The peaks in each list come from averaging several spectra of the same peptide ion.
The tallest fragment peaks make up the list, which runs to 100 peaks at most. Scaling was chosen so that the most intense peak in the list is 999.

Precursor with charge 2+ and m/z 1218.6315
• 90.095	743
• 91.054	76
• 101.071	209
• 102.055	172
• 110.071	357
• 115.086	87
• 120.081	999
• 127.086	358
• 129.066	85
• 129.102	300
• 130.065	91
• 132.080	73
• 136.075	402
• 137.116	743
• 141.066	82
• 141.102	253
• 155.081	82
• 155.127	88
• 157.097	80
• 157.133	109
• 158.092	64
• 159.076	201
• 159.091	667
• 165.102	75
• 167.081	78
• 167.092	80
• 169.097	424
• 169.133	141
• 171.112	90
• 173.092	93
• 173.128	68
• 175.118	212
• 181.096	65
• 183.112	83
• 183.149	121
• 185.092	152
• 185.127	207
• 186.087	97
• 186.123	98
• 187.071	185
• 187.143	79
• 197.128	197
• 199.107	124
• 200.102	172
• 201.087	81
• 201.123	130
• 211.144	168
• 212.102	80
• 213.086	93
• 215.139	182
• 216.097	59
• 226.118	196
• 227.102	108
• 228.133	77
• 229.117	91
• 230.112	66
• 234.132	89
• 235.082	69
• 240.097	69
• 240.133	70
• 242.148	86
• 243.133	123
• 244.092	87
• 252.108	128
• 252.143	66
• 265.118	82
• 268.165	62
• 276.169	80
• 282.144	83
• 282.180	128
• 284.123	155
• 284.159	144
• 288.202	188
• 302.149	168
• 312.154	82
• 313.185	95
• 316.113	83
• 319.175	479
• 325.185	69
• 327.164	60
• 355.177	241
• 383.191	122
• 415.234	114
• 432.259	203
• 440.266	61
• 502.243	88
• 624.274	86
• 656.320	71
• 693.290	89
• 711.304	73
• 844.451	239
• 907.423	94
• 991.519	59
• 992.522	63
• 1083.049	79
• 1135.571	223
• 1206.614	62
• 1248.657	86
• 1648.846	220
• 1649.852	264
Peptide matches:
* FKLPAW(+44.99)PTTTIGSFPQTTEIR: 90%
Mods: nitration on W6
Molecular formula: C112H170N28O33
Explained intensity: 24%
Species: Escherichia coli
Residues whose order the peaks leave open: F1-K2, L3-W6, P7-T10, G12-S13, P15-E19
Ions assigned: 175.12 -> y1, 288.20 -> y2, 844.45 -> y7, 991.52 -> y8, 1135.57 -> y10, 1248.66 -> y11, 1648.85 -> y15, 276.17 -> b2, 158.09 -> y1-NH3, 101.07 -> immonium Q, 102.06 -> immonium E, 120.08 -> immonium F, 159.09 -> immonium W, 992.52 -> y8 iso1, 1649.85 -> y15 iso1

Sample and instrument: The sample was taken from Escherichia coli. How were the ions fragmented? By HCD.